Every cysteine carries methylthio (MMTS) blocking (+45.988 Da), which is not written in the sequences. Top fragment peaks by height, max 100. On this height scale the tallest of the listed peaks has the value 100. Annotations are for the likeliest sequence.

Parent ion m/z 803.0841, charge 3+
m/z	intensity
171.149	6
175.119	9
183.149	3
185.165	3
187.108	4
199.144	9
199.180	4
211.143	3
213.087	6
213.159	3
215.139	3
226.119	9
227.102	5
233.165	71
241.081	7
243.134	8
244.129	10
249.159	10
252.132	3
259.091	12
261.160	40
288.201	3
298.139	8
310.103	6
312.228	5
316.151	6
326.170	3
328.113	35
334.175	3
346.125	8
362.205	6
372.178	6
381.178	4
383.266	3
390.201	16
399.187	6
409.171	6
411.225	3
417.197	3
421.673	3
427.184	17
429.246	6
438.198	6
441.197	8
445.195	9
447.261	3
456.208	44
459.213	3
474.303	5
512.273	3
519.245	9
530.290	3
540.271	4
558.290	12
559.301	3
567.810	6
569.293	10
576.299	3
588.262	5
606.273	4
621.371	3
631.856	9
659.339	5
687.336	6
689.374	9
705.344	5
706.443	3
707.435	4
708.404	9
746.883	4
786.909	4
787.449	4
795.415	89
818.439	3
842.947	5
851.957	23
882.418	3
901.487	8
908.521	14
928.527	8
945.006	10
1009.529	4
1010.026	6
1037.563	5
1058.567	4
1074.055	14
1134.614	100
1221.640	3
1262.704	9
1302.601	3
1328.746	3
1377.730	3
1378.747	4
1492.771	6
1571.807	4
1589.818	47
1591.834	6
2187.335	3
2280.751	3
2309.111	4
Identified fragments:
  175.119 y1 +R
  288.201 y2 +I
  474.303 y4 +SV
  621.371 y5 +F
  708.404 y6 +S
  908.521 y8 +LS
  1037.563 y9 +E
  1134.614 y10 +P
  567.810 y10^2+
  1262.704 y11 +K
  631.856 y11^2+
  1377.730 y12 +D
  689.374 y12^2+
  1492.771 y13 +D
  746.883 y13^2+
  1589.818 y14 +P
  795.415 y14^2+
  851.957 y15^2+ +I
  901.487 y16^2+ +V
  945.006 y17^2+ +S
  1009.529 y18^2+ +E
  1074.055 y19^2+ +E
  261.160 b2 +FL
  390.201 b3 +E
  519.245 b4 +E
  606.273 b5 +S
  705.344 b6 +V
  818.439 b7 +I
  559.301 y10-NH3^2+
  1571.807 y14-H2O
  786.909 y14-NH3^2+
  842.947 y15-H2O^2+
  588.262 b5-H2O
  687.336 b6-H2O
  233.165 a2
  362.205 a3
  183.149 internal-IP-CO
  185.165 internal-VI-CO
  187.108 internal-SV
  211.143 internal-IP
  213.087 internal-PD
  213.159 internal-VI
  215.139 internal-LE-CO
  227.102 internal-PE
  241.081 internal-EE-H2O
  243.134 internal-LE
  244.129 internal-DK
  259.091 internal-EE
  298.139 internal-ESV-H2O
  316.151 internal-ESV
  326.170 internal-IPD
  328.113 internal-PDD
  334.175 internal-FSV
  346.125 internal-EES
  372.178 internal-LEE
  409.171 internal-SSFS
  417.197 internal-ELSS
  441.197 internal-IPDD
  445.195 internal-EESV
  447.261 internal-FSVI
  456.208 internal-PDDK
  1010.026 y18^2+ isotope
Best match: FLEESVIPDDKPELSSFSVIR (firm)
Chemical formula: C109H171N25O36
Error: -0.6 ppm
Matched intensity: 80%
Bonds covered: 17 of 20
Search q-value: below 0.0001
Protein: Neprilysin-2-like (LOC103516775, A0A1S3DE08)
Order taken from the database: F1-L2, L14-S15, S18-V19

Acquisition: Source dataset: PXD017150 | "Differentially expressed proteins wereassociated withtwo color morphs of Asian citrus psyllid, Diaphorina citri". Sample species: Diaphorina citri. Proteins were subjected to digestion with trypsin. Tandem mass spectra were obtained on Q Exactive.